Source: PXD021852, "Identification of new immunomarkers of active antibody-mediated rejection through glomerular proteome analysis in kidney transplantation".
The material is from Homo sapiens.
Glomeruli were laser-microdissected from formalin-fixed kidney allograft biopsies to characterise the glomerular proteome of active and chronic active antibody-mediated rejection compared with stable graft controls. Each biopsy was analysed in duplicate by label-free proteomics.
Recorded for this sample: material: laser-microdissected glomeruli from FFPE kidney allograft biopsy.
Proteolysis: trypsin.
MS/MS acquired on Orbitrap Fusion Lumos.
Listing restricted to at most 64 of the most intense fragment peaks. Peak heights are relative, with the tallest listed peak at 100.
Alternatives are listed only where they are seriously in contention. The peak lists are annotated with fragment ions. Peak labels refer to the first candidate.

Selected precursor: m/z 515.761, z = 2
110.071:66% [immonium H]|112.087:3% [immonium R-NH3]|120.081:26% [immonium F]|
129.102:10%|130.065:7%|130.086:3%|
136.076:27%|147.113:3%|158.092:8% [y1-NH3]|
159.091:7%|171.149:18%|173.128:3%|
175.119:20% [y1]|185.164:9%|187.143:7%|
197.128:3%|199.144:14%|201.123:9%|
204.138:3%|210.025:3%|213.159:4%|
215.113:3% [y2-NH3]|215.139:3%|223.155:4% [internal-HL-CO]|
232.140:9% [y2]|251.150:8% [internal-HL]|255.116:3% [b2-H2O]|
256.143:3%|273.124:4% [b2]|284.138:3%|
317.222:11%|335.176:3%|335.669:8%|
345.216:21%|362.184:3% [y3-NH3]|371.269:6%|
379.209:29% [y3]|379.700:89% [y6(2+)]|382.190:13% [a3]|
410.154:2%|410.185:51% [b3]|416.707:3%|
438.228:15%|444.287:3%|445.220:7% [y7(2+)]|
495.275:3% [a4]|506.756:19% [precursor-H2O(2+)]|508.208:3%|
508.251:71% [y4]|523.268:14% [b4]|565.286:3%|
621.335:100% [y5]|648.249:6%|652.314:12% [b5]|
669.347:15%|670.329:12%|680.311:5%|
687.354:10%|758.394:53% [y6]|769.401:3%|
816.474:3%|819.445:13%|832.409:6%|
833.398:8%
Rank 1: (fo)-LMHLEFGR, strong
Monoisotopic mass: 1029.5066 Da | Share of listed intensity explained: 68% | Cleavages seen: 7 of 7 | Observed mass: 1029.507 Da | Stretches of unproven order: none